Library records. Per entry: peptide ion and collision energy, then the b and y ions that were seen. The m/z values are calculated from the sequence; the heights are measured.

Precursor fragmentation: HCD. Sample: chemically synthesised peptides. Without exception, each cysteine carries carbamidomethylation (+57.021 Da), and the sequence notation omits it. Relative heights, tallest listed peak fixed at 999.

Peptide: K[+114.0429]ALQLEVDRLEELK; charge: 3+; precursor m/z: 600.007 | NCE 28
Mz 147.113 Int 250 = y1;
Mz 260.197 Int 539 = y2;
Mz 314.182 Int 250 = b2;
Mz 389.239 Int 50 = y3;
Mz 394.237 Int 90 = y6^2;
Mz 427.266 Int 170 = b3;
Mz 501.285 Int 110 = y8^2;
Mz 518.282 Int 10 = y4;
Mz 555.325 Int 70 = b4;
Mz 565.806 Int 90 = y9^2;
Mz 584.328 Int 60 = b9^2;
Mz 622.348 Int 210 = y10^2;
Mz 631.366 Int 10 = y5;
Mz 640.870 Int 30 = b10^2;
Mz 668.409 Int 40 = b5;
Mz 686.378 Int 300 = y11^2;
Mz 705.391 Int 110 = b11^2;
Mz 742.920 Int 999 = y12^2;
Mz 769.912 Int 410 = b12^2;
Mz 778.438 Int 420 = y13^2;
Mz 787.467 Int 20 = y6;
Mz 797.452 Int 30 = b6;
Mz 826.454 Int 80 = b13^2;
Mz 902.494 Int 10 = y7;
Mz 1001.563 Int 20 = y8;
Mz 1011.547 Int 20 = b8;
Mz 1130.605 Int 20 = y9;
Mz 1243.689 Int 20 = y10

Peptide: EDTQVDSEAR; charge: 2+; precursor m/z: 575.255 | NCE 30
Mz 175.119 Int 60 = y1;
Mz 245.077 Int 140 = b2;
Mz 246.156 Int 160 = y2;
Mz 346.124 Int 30 = b3;
Mz 375.199 Int 60 = y3;
Mz 402.696 Int 20 = y7^2;
Mz 453.220 Int 20 = y8^2;
Mz 462.231 Int 320 = y4;
Mz 474.183 Int 40 = b4;
Mz 573.251 Int 20 = b5;
Mz 577.258 Int 999 = y5;
Mz 676.326 Int 889 = y6;
Mz 804.385 Int 210 = y7;
Mz 905.432 Int 180 = y8;
Mz 1020.459 Int 40 = y9

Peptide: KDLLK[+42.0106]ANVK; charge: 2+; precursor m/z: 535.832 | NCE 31
Mz 147.113 Int 280 = y1;
Mz 244.129 Int 190 = b2;
Mz 246.181 Int 110 = y2;
Mz 320.705 Int 50 = b5^2;
Mz 357.213 Int 150 = b3;
Mz 357.729 Int 10 = y6^2;
Mz 360.224 Int 140 = y3;
Mz 413.245 Int 30 = b7^2;
Mz 431.261 Int 340 = y4;
Mz 462.779 Int 30 = b8^2;
Mz 470.297 Int 120 = b4;
Mz 601.367 Int 529 = y5;
Mz 640.403 Int 140 = b5;
Mz 711.440 Int 110 = b6;
Mz 714.451 Int 460 = y6;
Mz 825.483 Int 180 = b7;
Mz 827.535 Int 559 = y7;
Mz 924.551 Int 180 = b8;
Mz 942.562 Int 999 = y8

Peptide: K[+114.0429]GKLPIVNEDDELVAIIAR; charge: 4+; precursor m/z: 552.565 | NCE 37
Mz 175.119 Int 220 = y1;
Mz 236.666 Int 10 = y4^2;
Mz 246.156 Int 110 = y2;
Mz 271.176 Int 10 = b4^2;
Mz 300.167 Int 10 = b2;
Mz 319.703 Int 30 = b5^2;
Mz 359.240 Int 410 = y3;
Mz 376.245 Int 20 = b6^2;
Mz 425.779 Int 10 = b7^2;
Mz 428.262 Int 30 = b3;
Mz 472.324 Int 400 = y4;
Mz 482.801 Int 20 = b8^2;
Mz 541.346 Int 260 = b4;
Mz 543.361 Int 999 = y5;
Mz 547.322 Int 30 = b9^2;
Mz 604.835 Int 20 = b10^2;
Mz 638.398 Int 40 = b5;
Mz 642.430 Int 370 = y6;
Mz 662.349 Int 60 = b11^2;
Mz 726.870 Int 80 = b12^2;
Mz 751.482 Int 200 = b6;
Mz 755.514 Int 40 = y7;
Mz 850.551 Int 200 = b7;
Mz 884.556 Int 20 = y8;
Mz 964.594 Int 50 = b8;
Mz 1093.636 Int 20 = b9;
Mz 1114.610 Int 30 = y10;
Mz 1208.663 Int 20 = b10;
Mz 1323.690 Int 30 = b11;
Mz 1452.733 Int 20 = b12

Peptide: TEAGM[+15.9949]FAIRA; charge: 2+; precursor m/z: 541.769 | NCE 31
Mz 231.098 Int 959 = b2;
Mz 246.156 Int 190 = y2;
Mz 302.135 Int 100 = b3;
Mz 359.156 Int 40 = b4;
Mz 359.240 Int 150 = y3;
Mz 362.694 Int 70 = y6^2;
Mz 430.277 Int 250 = y4;
Mz 577.346 Int 460 = y5;
Mz 724.381 Int 140 = y6;
Mz 781.403 Int 529 = y7;
Mz 852.440 Int 999 = y8;
Mz 981.482 Int 70 = y9

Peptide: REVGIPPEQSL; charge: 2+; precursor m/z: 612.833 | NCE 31
Mz 132.102 Int 40 = y1;
Mz 219.134 Int 100 = y2;
Mz 326.692 Int 30 = b6^2;
Mz 347.193 Int 20 = y3;
Mz 442.241 Int 90 = b4;
Mz 547.285 Int 10 = b10^2;
Mz 555.325 Int 999 = b5;
Mz 573.288 Int 70 = y5;
Mz 652.378 Int 40 = b6;
Mz 670.341 Int 729 = y6;
Mz 878.473 Int 200 = b8;
Mz 1006.532 Int 100 = b9

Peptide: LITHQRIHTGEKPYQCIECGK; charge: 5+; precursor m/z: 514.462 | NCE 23
Mz 147.113 Int 48 = y1;
Mz 204.134 Int 95 = y2;
Mz 227.175 Int 333 = b2;
Mz 364.165 Int 285 = y3;
Mz 383.665 Int 95 = y6^2;
Mz 493.208 Int 999 = y4;
Mz 500.296 Int 143 = b8^2;
Mz 523.906 Int 95 = y13^3;
Mz 601.660 Int 190 = b15^3;
Mz 606.292 Int 333 = y5;
Mz 655.004 Int 856 = b16^3;
Mz 692.698 Int 190 = b17^3;
Mz 702.007 Int 143 = y17^3;
Mz 734.832 Int 95 = y12^2;
Mz 766.322 Int 285 = y6;
Mz 785.355 Int 95 = y13^2

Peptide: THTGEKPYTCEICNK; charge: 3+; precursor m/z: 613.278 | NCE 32
Mz 147.113 Int 70 = y1;
Mz 239.114 Int 999 = b2;
Mz 261.156 Int 110 = y2;
Mz 340.162 Int 130 = b3;
Mz 376.190 Int 20 = b7^2;
Mz 397.183 Int 10 = b4;
Mz 412.175 Int 10 = y6^2;
Mz 421.186 Int 170 = y3;
Mz 457.722 Int 20 = b8^2;
Mz 462.699 Int 10 = y7^2;
Mz 526.226 Int 60 = b5;
Mz 534.270 Int 100 = y4;
Mz 588.261 Int 30 = b10^2;
Mz 592.757 Int 90 = y9^2;
Mz 652.782 Int 80 = b11^2;
Mz 654.321 Int 40 = b6;
Mz 656.805 Int 110 = y10^2;
Mz 663.313 Int 60 = y5;
Mz 709.324 Int 30 = b12^2;
Mz 721.326 Int 20 = y11^2;
Mz 749.837 Int 150 = y12^2;
Mz 789.340 Int 10 = b13^2;
Mz 800.361 Int 569 = y13^2;
Mz 823.344 Int 150 = y6;
Mz 868.890 Int 10 = y14^2;
Mz 924.391 Int 200 = y7;
Mz 1087.455 Int 70 = y8;
Mz 1184.507 Int 350 = y9;
Mz 1304.558 Int 10 = b11;
Mz 1312.602 Int 10 = y10;
Mz 1417.642 Int 10 = b12

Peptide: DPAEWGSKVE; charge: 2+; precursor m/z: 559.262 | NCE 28
Mz 148.060 Int 240 = y1;
Mz 213.087 Int 450 = b2;
Mz 247.129 Int 180 = y2;
Mz 284.124 Int 719 = b3;
Mz 353.182 Int 40 = y6^2;
Mz 375.224 Int 100 = y3;
Mz 413.167 Int 829 = b4;
Mz 436.201 Int 70 = b8^2;
Mz 453.222 Int 10 = y8^2;
Mz 462.256 Int 120 = y4;
Mz 485.735 Int 60 = b9^2;
Mz 501.748 Int 300 = y9^2;
Mz 519.277 Int 619 = y5;
Mz 599.246 Int 210 = b5;
Mz 656.267 Int 70 = b6;
Mz 705.357 Int 999 = y6;
Mz 743.299 Int 110 = b7;
Mz 834.399 Int 390 = y7;
Mz 871.394 Int 140 = b8;
Mz 905.436 Int 270 = y8;
Mz 970.463 Int 100 = b9

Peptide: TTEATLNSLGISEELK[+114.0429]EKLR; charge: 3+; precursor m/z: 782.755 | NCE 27
Mz 203.103 Int 579 = b2;
Mz 332.145 Int 130 = b3;
Mz 403.182 Int 110 = b4;
Mz 504.230 Int 90 = b5;
Mz 623.344 Int 130 = y9^2;
Mz 708.396 Int 180 = y11^2;
Mz 808.454 Int 240 = y13^2;
Mz 865.476 Int 799 = y14^2;
Mz 922.018 Int 549 = y15^2;
Mz 972.542 Int 549 = y16^2;
Mz 1008.060 Int 979 = y17^2;
Mz 1072.582 Int 999 = y18^2;
Mz 1245.680 Int 120 = y9;
Mz 1415.785 Int 120 = y11

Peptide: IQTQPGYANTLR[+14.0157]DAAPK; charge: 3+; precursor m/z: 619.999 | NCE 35
Mz 147.113 Int 110 = y1;
Mz 242.150 Int 460 = b2;
Mz 244.166 Int 869 = y2;
Mz 315.203 Int 80 = y3;
Mz 343.198 Int 90 = b3;
Mz 386.240 Int 150 = y4;
Mz 500.283 Int 20 = y9^2;
Mz 501.267 Int 30 = y5;
Mz 535.801 Int 70 = y10^2;
Mz 617.333 Int 50 = y11^2;
Mz 645.844 Int 120 = y12^2;
Mz 671.383 Int 30 = y6;
Mz 694.370 Int 999 = y13^2;
Mz 758.399 Int 20 = y14^2;
Mz 784.468 Int 40 = y7;
Mz 808.923 Int 60 = y15^2;
Mz 885.515 Int 60 = y8;
Mz 999.558 Int 130 = y9;
Mz 1070.595 Int 170 = y10;
Mz 1074.521 Int 20 = b10;
Mz 1233.659 Int 50 = y11;
Mz 1290.680 Int 90 = y12;
Mz 1387.733 Int 340 = y13

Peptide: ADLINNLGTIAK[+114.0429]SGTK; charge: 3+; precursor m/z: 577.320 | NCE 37
Mz 147.113 Int 180 = y1;
Mz 187.071 Int 330 = b2;
Mz 248.160 Int 70 = y2;
Mz 300.155 Int 380 = b3;
Mz 305.182 Int 160 = y3;
Mz 392.214 Int 609 = y4;
Mz 409.740 Int 40 = y7^2;
Mz 413.239 Int 70 = b4;
Mz 460.264 Int 30 = y8^2;
Mz 527.282 Int 50 = b5;
Mz 602.338 Int 30 = y11^2;
Mz 634.352 Int 559 = y5;
Mz 641.325 Int 100 = b6;
Mz 705.389 Int 999 = y6;
Mz 818.473 Int 380 = y7;
Mz 919.521 Int 270 = y8;
Mz 976.542 Int 949 = y9;
Mz 1089.626 Int 230 = y10;
Mz 1203.669 Int 90 = y11;
Mz 1317.712 Int 60 = y12